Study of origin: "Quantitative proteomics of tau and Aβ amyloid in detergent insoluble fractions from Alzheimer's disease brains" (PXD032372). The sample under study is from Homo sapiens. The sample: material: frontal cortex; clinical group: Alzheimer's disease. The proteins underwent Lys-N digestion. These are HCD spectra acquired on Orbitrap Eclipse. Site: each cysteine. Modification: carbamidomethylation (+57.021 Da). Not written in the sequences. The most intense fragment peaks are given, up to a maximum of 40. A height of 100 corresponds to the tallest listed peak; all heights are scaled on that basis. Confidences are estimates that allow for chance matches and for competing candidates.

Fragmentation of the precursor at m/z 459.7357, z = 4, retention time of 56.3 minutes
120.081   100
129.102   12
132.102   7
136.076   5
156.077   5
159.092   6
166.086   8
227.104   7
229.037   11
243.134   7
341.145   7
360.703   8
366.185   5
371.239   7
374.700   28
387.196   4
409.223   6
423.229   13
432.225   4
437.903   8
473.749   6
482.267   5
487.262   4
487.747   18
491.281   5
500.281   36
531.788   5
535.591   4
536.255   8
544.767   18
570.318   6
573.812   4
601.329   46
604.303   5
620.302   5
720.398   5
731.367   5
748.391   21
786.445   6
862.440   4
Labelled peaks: 371.239 y3 +RVP, 500.281 y4 +E, 862.440 y7 +NFT, 601.329 b5, 748.391 b6 +F, 374.700 b6++, 423.229 b7++ +P, 487.747 b8++ +E, 544.767 b9++ +N, 482.267 y4-H2O, 731.367 b6-NH3, 366.185 b6-NH3++, 536.255 b9-NH3++, 720.398 a6, 227.104 PE internal, 341.145 PEN internal, 387.196 TER internal, 120.081 immonium F
Leading candidate: KCRGVFPENFTERVP (99%)
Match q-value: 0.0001
Observed mass: 1834.914 Da
Order not shown by the fragments: K1-V5, F10-T11, R13-P15